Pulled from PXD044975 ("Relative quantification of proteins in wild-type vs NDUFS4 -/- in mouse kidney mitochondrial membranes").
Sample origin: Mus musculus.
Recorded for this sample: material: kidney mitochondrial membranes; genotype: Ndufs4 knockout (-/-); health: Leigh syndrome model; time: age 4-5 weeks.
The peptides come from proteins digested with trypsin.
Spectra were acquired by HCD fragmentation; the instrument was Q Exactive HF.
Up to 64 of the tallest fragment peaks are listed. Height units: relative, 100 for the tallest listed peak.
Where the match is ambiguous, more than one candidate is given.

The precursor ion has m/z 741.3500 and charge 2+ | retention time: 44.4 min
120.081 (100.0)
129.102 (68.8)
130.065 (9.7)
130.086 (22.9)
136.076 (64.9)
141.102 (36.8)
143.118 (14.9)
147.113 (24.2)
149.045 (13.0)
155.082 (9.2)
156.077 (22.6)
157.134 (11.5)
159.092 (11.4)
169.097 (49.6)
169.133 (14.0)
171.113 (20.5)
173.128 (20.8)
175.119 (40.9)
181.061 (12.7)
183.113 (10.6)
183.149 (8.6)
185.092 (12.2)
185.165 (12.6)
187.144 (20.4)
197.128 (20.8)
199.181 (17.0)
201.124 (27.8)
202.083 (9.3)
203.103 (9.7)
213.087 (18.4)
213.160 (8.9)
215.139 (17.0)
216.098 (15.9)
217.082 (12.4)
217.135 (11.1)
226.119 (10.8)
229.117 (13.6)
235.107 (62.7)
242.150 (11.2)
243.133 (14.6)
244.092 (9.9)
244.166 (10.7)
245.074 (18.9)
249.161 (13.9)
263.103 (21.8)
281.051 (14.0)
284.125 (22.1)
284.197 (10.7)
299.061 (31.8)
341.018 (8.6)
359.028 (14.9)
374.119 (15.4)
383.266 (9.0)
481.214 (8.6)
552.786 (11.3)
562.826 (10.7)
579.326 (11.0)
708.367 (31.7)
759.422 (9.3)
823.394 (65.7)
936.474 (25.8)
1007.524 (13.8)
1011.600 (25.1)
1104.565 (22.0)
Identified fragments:
* 175.119 = y1 +R
* 579.326 = y4 +YLQ
* 708.367 = y5 +E
* 823.394 = y6 +N(deam)
* 936.474 = y7 +I
* 1007.524 = y8 +A
* 1104.565 = y9 +P
* 552.786 = y9²⁺
* 263.103 = b2 +DF
* 235.107 = a2
* 284.125 = internal-DPA
* 120.081 = immonium F
* 136.076 = immonium Y
Leading candidate: DFDPAIN(deam)EYLQR 0.99
Chemical formula: C66H96N16O23; Precursor mass error: +1.4 ppm; Share of listed intensity explained: 37%; Order not fixed by the main ion series: D1-F2, Y9-Q11